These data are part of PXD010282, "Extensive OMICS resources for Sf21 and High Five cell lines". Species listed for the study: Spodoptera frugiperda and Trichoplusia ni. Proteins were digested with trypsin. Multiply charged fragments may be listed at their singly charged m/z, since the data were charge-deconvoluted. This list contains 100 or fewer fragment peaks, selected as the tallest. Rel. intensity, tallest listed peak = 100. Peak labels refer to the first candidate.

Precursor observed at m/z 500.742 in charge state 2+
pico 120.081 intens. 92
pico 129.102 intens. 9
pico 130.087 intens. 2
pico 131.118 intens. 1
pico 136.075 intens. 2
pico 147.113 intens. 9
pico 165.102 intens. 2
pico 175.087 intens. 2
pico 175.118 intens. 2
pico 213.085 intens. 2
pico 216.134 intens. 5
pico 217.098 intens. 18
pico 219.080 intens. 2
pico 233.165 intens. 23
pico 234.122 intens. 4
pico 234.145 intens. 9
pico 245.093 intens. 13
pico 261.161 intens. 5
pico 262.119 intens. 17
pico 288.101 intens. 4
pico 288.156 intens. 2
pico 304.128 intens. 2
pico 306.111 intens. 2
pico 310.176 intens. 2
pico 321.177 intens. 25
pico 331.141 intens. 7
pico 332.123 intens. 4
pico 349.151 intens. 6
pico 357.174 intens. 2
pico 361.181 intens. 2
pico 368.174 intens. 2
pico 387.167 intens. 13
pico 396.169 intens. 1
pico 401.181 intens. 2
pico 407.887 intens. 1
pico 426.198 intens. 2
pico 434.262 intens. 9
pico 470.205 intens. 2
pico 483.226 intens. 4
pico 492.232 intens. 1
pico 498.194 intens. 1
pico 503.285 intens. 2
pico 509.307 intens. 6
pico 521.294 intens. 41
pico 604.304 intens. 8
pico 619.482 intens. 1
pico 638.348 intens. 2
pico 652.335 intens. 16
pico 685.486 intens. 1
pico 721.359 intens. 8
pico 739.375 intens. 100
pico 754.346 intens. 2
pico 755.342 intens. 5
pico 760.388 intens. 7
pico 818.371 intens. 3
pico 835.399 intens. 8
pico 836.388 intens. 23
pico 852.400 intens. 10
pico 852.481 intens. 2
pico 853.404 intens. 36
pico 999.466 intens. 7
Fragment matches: 147.113 [y1], 234.145 [y2], 321.177 [y3], 434.262 [y4], 521.294 [y5], 652.335 [y6], 853.404 [y8], 262.119 [b2], 349.151 [b3], 129.102 [y1-H2O], 130.087 [y1-NH3], 216.134 [y2-H2O], 503.285 [y5-H2O], 721.359 [y7-H2O], 361.181 [y7-H2O^2], 835.399 [y8-H2O], 836.388 [y8-NH3], 245.093 [b2-NH3], 331.141 [b3-H2O], 332.123 [b3-NH3], 234.122 [a2], 492.232 [parent-NH3^2], 219.080 [internal-SM], 288.101 [internal-SMS-H2O], 288.156 [internal-SLS], 306.111 [internal-SMS], 120.081 [immonium F]
Interpretation: FNSMSLSSK, confident, 99%
Modified residues: none
Molecular formula: C42H69N11O15S
Calculated monoisotopic mass: 999.4695 Da
Protein's organism: Trichoplusia ni
Order not fixed by the main ion series: none